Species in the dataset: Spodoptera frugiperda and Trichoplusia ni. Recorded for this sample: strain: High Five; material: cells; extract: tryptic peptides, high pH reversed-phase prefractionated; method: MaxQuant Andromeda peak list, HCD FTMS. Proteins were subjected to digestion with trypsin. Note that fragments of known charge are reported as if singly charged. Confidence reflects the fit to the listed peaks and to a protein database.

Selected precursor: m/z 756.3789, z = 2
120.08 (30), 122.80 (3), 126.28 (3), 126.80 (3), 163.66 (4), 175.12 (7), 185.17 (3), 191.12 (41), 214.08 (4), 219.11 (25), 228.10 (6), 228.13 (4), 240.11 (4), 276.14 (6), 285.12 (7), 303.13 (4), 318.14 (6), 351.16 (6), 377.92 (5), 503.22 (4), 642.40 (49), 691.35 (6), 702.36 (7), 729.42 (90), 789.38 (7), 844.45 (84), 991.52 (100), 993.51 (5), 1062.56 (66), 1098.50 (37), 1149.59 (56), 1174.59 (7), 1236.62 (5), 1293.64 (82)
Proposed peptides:
- AFGSSAFDSPSGLLR (prob. 0.99)
Modified residues: none; Calculated monoisotopic mass: 1510.7416 Da; Precursor mass error: +1.1 ppm; Matched intensity: 84%; Backbone bonds with an ion: 9 of 14; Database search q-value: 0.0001; Protein match: Uncharacterized protein LOC113492183 (LOC113492183, A0A7E5VAN2); Protein's organism: Trichoplusia ni
Labelled peaks: y1 175.12, y6 642.40, y7 729.42, y8 844.45, y9 991.52, y10 1062.56, y11 1149.59, y12 1236.62, y13 1293.64, b2 219.11, b3 276.14, b6-18 503.22, a2 191.12, GSSA internal 303.13, imm. F 120.08